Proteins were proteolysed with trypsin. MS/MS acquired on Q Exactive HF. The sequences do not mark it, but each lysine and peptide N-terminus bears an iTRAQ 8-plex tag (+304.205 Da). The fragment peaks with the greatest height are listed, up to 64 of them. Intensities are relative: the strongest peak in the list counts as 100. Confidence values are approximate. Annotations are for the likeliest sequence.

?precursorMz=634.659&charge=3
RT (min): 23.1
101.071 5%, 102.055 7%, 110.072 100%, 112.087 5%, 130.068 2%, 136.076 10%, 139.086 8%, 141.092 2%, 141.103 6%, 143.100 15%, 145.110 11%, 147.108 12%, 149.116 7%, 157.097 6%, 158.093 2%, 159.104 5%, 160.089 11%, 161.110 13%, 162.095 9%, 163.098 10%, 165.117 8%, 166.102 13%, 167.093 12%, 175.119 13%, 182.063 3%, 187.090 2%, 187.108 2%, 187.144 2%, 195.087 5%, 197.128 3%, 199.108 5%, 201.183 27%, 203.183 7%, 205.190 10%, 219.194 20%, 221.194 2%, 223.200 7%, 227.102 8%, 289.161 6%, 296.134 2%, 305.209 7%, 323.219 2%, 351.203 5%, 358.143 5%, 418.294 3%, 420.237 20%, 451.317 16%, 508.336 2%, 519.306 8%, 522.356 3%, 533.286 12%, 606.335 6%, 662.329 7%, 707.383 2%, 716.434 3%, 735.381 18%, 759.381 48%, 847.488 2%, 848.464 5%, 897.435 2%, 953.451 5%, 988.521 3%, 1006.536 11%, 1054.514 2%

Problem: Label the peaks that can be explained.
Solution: 102.055 = immonium E, 110.072 = immonium H, 112.087 = immonium R-NH3, 158.093 = y(1)-NH3, 167.093 = internal-GH-CO, 175.119 = y(1), 187.108 = internal-VS, 195.087 = internal-GH, 199.108 = internal-PE-CO, 227.102 = internal-PE, 289.161 = y(3), 296.134 = internal-TGH, 305.209 = whole tag, 358.143 = internal-PEM, 420.237 = b(1), 519.306 = b(2), 533.286 = y(5), 606.335 = b(3), 662.329 = y(6), 707.383 = a(4), 735.381 = b(4), 759.381 = y(7), 848.464 = b(5), 953.451 = y(9), 988.521 = b(7)-H2O, 1006.536 = b(7), 1054.514 = y(10)

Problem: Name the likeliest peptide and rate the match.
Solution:
1. DVSELTGHPEMLGGR	very high, 99%

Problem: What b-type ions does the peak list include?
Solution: b1, b2, b3, b4, b5 and b7.

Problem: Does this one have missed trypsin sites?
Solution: Zero missed sites.